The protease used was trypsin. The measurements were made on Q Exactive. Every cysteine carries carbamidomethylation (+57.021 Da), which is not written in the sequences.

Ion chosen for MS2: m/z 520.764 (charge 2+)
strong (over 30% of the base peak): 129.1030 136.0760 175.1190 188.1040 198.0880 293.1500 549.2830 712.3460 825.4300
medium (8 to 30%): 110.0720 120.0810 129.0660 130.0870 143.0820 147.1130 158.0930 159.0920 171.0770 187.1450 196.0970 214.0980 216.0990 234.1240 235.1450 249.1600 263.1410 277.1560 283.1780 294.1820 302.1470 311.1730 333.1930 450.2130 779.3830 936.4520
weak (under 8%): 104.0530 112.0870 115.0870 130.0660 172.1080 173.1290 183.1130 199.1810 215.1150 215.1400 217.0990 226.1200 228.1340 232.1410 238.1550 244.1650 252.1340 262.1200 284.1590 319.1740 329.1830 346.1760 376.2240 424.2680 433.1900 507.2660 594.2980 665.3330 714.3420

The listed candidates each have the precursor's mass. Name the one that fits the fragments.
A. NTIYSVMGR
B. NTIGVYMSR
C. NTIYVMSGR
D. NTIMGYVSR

The answer is NTIYVMSGR, option C. Matched b and y ions per candidate: 7 for A, 6 for B, 9 for C and 6 for D.

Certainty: 99%
Fragment annotation:
| m/z | ion |
|---|---|
| 104.0530 | imm(M) |
| 112.0870 | imm(R-NH3) |
| 136.0760 | imm(Y) |
| 158.0930 | y1-NH3 |
| 175.1190 | y1 |
| 187.1450 | TI-CO internal |
| 188.1040 | a2 |
| 198.0880 | b2-H2O |
| 215.1150 | y2-NH3 |
| 215.1400 | TI internal |
| 216.0990 | b2 |
| 217.0990 | y4-NH3++ |
| 232.1410 | y2 |
| 235.1450 | YV-CO internal |
| 249.1600 | IY-CO internal |
| 263.1410 | YV internal |
| 277.1560 | IY internal |
| 302.1470 | y3-NH3 |
| 311.1730 | b3-H2O |
| 319.1740 | y3 |
| 329.1830 | b3 |
| 376.2240 | IYV internal |
| 433.1900 | y4-NH3 |
| 450.2130 | y4 |
| 507.2660 | IYVM internal |
| 549.2830 | y5 |
| 712.3460 | y6 |
| 825.4300 | y7 |